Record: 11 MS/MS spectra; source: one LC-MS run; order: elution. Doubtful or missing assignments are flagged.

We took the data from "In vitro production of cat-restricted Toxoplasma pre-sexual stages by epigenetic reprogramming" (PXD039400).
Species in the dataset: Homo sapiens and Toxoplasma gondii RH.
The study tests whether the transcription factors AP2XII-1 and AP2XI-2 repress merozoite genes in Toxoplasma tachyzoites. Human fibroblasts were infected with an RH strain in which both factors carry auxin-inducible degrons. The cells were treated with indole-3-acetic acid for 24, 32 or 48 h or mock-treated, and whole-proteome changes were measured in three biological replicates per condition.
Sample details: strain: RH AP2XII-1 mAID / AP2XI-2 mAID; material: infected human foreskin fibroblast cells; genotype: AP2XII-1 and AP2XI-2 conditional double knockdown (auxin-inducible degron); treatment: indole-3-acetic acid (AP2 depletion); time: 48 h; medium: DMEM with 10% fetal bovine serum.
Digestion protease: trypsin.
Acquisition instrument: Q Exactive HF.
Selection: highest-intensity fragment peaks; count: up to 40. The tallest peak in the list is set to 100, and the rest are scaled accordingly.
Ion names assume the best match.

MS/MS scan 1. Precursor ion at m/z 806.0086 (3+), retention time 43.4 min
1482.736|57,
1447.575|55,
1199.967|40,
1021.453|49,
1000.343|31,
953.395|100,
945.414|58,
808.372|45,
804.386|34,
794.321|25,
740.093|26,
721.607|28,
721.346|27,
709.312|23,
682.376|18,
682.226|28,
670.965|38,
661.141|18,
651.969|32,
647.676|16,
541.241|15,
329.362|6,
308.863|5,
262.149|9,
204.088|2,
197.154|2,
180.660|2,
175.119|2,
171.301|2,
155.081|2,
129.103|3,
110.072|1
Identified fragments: imm H at 110.072, b2 at 155.081, y1 at 175.119, y2 at 262.149, y7 at 721.346, y8 at 808.372, y18 2+ at 953.395
Possible peptides:
* GPGPSNPSDC(cam)EGSEVHSTSSSPSR selected as M+1	moderate, 65%
* GPGPSN(deam)PSDC(cam)EGSEVHSTSSSPSR	very weak, 25%
The 1 Da shift has two readings: isotope or deamidation.
Measured neutral mass: 2415.004 Da (M+1 peak)

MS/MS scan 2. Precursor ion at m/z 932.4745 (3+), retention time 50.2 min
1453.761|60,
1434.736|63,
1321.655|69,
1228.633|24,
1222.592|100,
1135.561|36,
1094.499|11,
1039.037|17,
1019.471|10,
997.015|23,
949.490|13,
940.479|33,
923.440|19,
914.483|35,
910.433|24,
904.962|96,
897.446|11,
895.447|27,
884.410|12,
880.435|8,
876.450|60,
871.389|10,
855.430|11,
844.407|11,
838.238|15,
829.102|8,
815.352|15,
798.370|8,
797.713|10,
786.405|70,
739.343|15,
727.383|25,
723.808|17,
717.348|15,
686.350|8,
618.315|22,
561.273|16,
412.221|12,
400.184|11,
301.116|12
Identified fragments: internal SPQS at 400.184, y6 at 618.315, y14 2+ at 727.383, y8 at 786.405, y18 2+ at 876.450, b10-H2O at 897.446, y19 2+ at 904.962, y9 at 914.483, y20 2+ at 940.479, y21 2+ at 997.015, y22-NH3 2+ at 1039.037, y12 at 1228.633, y14 at 1453.761
Possible peptides:
* AAGTQANSTLAGPGGSPQSQVKPAPTADSK selected as M+1	strong, 90%
Theoretical neutral mass: 2793.3893 Da; Protein match: Uncharacterized protein (BN1205_104990, B6KVC0); Species: Toxoplasma gondii; Measured neutral mass: 2794.402 Da (M+1 peak)

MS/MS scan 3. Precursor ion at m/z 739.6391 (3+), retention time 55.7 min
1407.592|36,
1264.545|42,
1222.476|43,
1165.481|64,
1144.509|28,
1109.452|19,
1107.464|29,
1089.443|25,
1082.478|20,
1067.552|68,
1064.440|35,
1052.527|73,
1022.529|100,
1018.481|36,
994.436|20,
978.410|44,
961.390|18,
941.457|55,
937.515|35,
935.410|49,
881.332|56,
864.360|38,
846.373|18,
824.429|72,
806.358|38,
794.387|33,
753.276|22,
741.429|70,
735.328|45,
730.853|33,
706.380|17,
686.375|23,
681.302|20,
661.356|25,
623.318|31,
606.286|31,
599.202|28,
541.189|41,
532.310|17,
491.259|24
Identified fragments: y5 at 491.259, b4 at 599.202, y6 at 606.286, y7 at 735.328, b6 at 753.276, y8-H2O at 846.373, y8 at 864.360, b8 at 881.332, y9-NH3 at 961.390, y9 at 978.410, b9 at 994.436, y10-H2O at 1089.443, y10 at 1107.464, b10 at 1109.452, y11 at 1222.476
Possible peptides:
* HWDC(cam)PGAGLDENEEDASSAR selected as M+1	very strong, 99%
Theoretical neutral mass: 2214.8872 Da; Protein match: Importin-beta N-terminal domain-containing protein (BN1205_063990, V4ZJA7); Species: Toxoplasma gondii; Measured neutral mass: 2215.895 Da (M+1 peak)

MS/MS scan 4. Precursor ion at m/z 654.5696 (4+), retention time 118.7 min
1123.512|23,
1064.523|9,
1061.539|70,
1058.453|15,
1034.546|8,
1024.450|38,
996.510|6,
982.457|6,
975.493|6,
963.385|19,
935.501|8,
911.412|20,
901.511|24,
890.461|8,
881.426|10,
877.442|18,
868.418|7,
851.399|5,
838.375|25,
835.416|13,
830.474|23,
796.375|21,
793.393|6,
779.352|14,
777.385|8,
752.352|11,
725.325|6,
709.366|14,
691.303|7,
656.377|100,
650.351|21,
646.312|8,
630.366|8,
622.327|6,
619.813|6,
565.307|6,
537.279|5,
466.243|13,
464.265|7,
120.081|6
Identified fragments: y4 at 466.243, b4 at 537.279, y5 at 565.307, b5 at 650.351, y7 at 709.366, y9 at 911.412, b7 at 935.501, b17 2+ at 982.457, y11 at 1123.512
Possible peptides:
* DH(cam)KVIVWTLNDNPDDSGSVGYAR	very weak, 20%
* DHK(cam)VIVWTLNDNPDDSGSVGYAR	very weak, 15%
* something unlisted	moderate, 65%
The peaks do not settle the modification site.
Measured neutral mass: 2614.249 Da

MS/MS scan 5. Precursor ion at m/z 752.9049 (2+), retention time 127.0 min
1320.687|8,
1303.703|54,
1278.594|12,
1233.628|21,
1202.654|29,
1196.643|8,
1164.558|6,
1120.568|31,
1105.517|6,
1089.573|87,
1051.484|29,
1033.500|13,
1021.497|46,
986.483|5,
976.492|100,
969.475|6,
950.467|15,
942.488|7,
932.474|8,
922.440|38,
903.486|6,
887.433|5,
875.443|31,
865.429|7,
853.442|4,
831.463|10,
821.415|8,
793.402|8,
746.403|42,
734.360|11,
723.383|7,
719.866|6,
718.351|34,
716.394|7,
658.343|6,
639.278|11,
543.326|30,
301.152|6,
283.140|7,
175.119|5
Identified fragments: y1 at 175.119, b3-H2O at 283.140, b3 at 301.152, y13 2+ at 716.394, y7 at 746.403, y8 at 875.443, y9 at 976.492, y10 at 1089.573, y11 at 1202.654, y12 at 1303.703
Possible peptides:
* AQTLLTEGMALQAR selected as M+2	very strong, 99%
Theoretical neutral mass: 1501.7923 Da; Measured neutral mass: 1503.795 Da (M+2 peak)

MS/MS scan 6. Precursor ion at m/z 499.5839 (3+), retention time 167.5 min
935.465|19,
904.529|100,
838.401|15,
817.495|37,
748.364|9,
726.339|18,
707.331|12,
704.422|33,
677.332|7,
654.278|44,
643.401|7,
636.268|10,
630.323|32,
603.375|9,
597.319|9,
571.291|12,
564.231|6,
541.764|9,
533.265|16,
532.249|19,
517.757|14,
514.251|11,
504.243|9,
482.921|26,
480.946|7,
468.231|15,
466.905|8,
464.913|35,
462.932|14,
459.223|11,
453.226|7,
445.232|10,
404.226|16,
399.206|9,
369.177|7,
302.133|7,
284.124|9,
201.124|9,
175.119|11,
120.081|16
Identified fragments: imm F at 120.081, y1 at 175.119, b3-H2O at 284.124, b3 at 302.133, y11 3+ at 399.206, y4 at 404.226, y9-H2O 2+ at 459.223, y9 2+ at 468.231, y10 2+ at 541.764, y6-H2O at 636.268, y6 at 654.278, y8 at 838.401
Possible peptides:
* DSVLFPALPEASAR + an aluminium ion in place of three protons (+23.958 Da) (site open)	strong, 90%
Protein match: SAG-related sequence SRS48Q (TGVEG_207005, V4Z6Q4); Species: Toxoplasma gondii; Measured neutral mass: 1495.730 Da

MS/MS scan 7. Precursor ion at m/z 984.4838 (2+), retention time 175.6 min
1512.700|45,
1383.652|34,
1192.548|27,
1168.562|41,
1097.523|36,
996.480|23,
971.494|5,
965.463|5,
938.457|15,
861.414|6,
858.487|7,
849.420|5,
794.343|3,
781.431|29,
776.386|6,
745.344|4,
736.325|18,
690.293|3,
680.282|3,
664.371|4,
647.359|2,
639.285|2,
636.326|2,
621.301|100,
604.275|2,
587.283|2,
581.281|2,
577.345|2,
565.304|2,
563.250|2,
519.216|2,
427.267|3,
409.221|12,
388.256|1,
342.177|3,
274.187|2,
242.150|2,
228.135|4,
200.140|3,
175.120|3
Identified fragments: y1 at 175.120, a2 at 200.140, b2 at 228.135, b4 at 342.177, y3 at 409.221, y5-NH3 at 604.275, y5 at 621.301, y6 at 736.325, y7 at 849.420, y16-H2O 2+ at 861.414, b10 at 971.494, y8 at 996.480, y9 at 1097.523, y10 at 1168.562, y12 at 1383.652, y13 at 1512.700
Possible peptides:
* NLGGIESQATFIDPDFSR selected as M+1	very strong, 99%
Theoretical neutral mass: 1965.9432 Da; Protein match: Dipeptidyl peptidase 1 (BN1205_083380, B9QE21); Species: Toxoplasma gondii; Measured neutral mass: 1966.953 Da (M+1 peak)

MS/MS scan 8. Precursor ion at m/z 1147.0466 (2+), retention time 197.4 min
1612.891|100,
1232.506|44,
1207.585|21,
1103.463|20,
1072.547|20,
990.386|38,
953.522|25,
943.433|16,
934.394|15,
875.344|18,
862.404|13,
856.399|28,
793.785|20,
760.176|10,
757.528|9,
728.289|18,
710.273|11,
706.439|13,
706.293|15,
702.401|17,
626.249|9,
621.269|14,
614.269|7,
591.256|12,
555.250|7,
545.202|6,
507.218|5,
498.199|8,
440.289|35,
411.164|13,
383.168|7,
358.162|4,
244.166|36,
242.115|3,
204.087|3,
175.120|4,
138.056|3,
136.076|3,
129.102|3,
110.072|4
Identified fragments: imm H at 110.072, y1-H2O at 129.102, imm Y at 136.076, y2 at 244.166, internal DLE at 358.162, a4 at 383.168, b4 at 411.164, y4 at 440.289, b5 at 498.199, b7-H2O at 710.273, b7 at 728.289, b9 at 990.386, b10 at 1103.463, b11 at 1232.506
Possible peptides:
* SDAHSTEFDLEVEEYVPVPK selected as M+2	strong, 90%
Theoretical neutral mass: 2290.0641 Da; Protein match: RuvB-like helicase (BN1205_070360, B6KS88); Species: Toxoplasma gondii; Measured neutral mass: 2292.079 Da (M+2 peak)

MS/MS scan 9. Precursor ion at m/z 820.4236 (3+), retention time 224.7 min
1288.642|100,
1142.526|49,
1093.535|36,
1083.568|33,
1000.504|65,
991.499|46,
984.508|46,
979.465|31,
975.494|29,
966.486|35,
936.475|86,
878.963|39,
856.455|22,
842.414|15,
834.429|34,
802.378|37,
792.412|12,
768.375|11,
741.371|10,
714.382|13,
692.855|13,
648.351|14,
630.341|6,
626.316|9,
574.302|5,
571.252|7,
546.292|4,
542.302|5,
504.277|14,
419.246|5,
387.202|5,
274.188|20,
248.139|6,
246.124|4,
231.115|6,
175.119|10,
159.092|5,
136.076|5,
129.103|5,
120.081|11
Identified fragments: imm W at 159.092, y1 at 175.119, y2 at 274.188, y12 2+ at 692.855, y16 2+ at 878.963, y17 2+ at 936.475, y18-H2O 2+ at 991.499, y18 2+ at 1000.504, y9 at 1083.568, y19 2+ at 1093.535
Possible peptides:
* LASWQDSSVVMGLWRPTPGDVR selected as M+2	strong, 90%
Theoretical neutral mass: 2456.2271 Da; Measured neutral mass: 2458.249 Da (M+2 peak)

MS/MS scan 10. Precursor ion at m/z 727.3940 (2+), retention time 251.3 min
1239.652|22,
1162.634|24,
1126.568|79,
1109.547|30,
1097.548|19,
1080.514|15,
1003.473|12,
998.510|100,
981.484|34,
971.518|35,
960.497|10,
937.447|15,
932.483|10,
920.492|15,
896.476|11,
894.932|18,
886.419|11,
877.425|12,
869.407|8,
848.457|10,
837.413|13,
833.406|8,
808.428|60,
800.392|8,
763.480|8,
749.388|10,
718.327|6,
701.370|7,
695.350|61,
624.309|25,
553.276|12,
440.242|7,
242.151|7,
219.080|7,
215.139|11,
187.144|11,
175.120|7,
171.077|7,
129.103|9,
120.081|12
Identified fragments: y1 at 175.120, a2 at 187.144, b2 at 215.139, internal IQ at 242.151, y5 at 553.276, y6 at 624.309, y7 at 695.350, y8 at 808.428, b9-NH3 at 971.518, y9-NH3 at 981.484, y9 at 998.510, y10-NH3 at 1109.547, y10 at 1126.568, y11 at 1239.652
Possible peptides:
* TLIQW(kyn)LAASYAGR	strong, 90%
Theoretical neutral mass: 1452.7725 Da; Precursor error: +0.6 ppm; Measured neutral mass: 1452.773 Da

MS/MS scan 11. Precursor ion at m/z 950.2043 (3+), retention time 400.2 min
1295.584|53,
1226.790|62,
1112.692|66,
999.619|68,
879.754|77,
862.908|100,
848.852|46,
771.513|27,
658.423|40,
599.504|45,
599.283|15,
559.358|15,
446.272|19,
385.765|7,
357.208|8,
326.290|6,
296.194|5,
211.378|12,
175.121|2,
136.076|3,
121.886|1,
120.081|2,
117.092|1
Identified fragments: imm F at 120.081, imm Y at 136.076, y1 at 175.121, y4 at 446.272, y5 at 559.358, y6 at 658.423, y7 at 771.513, y9 at 999.619, y10 at 1112.692
Possible peptides:
* GLQFASFVFQYYGLILDLLVLGLTR selected as M+2	strong, 85%
* something unlisted	very weak, 15%
Theoretical neutral mass: 2845.5782 Da; Protein match: Pre-mRNA processing splicing factor PRP8 (BN1205_023800, B6KJP5); Species: Toxoplasma gondii; Measured neutral mass: 2847.591 Da (M+2 peak)